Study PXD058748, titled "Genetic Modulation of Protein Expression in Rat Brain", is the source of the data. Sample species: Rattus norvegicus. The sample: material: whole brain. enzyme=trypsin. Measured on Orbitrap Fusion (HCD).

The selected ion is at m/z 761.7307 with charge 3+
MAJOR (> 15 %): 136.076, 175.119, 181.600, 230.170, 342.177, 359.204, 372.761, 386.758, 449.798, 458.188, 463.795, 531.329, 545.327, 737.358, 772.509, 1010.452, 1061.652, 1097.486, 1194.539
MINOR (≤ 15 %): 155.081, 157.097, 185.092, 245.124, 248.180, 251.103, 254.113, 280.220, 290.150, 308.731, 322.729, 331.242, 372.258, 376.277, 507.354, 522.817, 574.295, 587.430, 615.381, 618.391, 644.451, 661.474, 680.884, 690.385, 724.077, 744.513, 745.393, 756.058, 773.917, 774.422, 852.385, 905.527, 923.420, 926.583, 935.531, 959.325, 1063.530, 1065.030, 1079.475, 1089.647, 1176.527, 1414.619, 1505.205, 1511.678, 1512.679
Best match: [TMT6plex]-K[TMT6plex]GQPGYPSSADYSQPSR
P(correct): 0.99
Lower-ranked matches: -
Modifications: a TMT 6/10/11-plex tag on the N-terminus and a TMT 6/10/11-plex tag on K1
Error: +0.2 ppm
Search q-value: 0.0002
Protein: Protein bassoon (Bsn, O88778)
Residues: 3689-3705
Stretches of unproven order: S13-Q14, P15-S16
Labelled peaks: [(175.119, "y1"), (359.204, "y3"), (574.295, "y5"), (737.358, "y6"), (852.385, "y7"), (923.420, "y8"), (1010.452, "y9"), (1097.486, "y10"), (1194.539, "y11"), (1414.619, "y13"), (1511.678, "y14"), (587.430, "b1"), (644.451, "b2"), (322.729, "b2²⁺"), (772.509, "b3"), (386.758, "b3²⁺"), (926.583, "b5"), (463.795, "b5²⁺"), (1089.647, "b6"), (545.327, "b6²⁺"), (680.884, "b9²⁺"), (773.917, "b11²⁺"), (245.124, "y2-NH3"), (342.177, "y3-NH3"), (1079.475, "y10-H2O"), (1176.527, "y11-H2O"), (744.513, "a3"), (1061.652, "a6"), (756.058, "parent-NH3³⁺"), (155.081, "internal PG"), (157.097, "internal PS-CO"), (185.092, "internal PS"), (251.103, "internal YS"), (458.188, "internal PSSAD"), (136.076, "imm(Y)"), (230.170, "tag ion"), (774.422, "b11²⁺ M+1"), (1512.679, "y14 M+1")]